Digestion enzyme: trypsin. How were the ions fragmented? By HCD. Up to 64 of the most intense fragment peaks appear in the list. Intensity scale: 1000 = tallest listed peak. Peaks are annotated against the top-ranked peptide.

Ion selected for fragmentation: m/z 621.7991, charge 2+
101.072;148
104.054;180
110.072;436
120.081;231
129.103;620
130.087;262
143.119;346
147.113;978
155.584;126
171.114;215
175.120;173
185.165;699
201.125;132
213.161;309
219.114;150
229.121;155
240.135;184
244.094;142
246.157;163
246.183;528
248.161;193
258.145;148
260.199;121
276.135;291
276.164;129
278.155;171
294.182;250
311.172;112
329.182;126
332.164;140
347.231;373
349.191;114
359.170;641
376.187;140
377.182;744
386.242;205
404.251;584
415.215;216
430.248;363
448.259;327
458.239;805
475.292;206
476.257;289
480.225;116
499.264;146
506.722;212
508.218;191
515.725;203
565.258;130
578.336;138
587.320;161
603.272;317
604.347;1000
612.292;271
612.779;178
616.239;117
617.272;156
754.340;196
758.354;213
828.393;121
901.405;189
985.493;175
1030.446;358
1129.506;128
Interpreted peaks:
147.113 → y1 +K
278.155 → y2 +M
415.215 → y3 +H
617.272 → y5 +SD
754.340 → y6 +H
901.405 → y7 +F
1030.446 → y8 +E
515.725 → y8^2
1129.506 → y9 +V
565.258 → y9^2
213.161 → b2 +IV
828.393 → b7
129.103 → y1-H2O
130.087 → y1-NH3
506.722 → y8-H2O^2
185.165 → a2
376.187 → int VEF
104.054 → imm M
110.072 → imm H
120.081 → imm F
Peptide candidates: {"IVEFHSDHMK": 0.99}
Molecular formula: C55H83N15O16S | Theoretical neutral mass: 1241.5863 Da | Precursor mass error: -2.1 ppm | Intensity explained: 34% | Cleavages seen: 8 of 9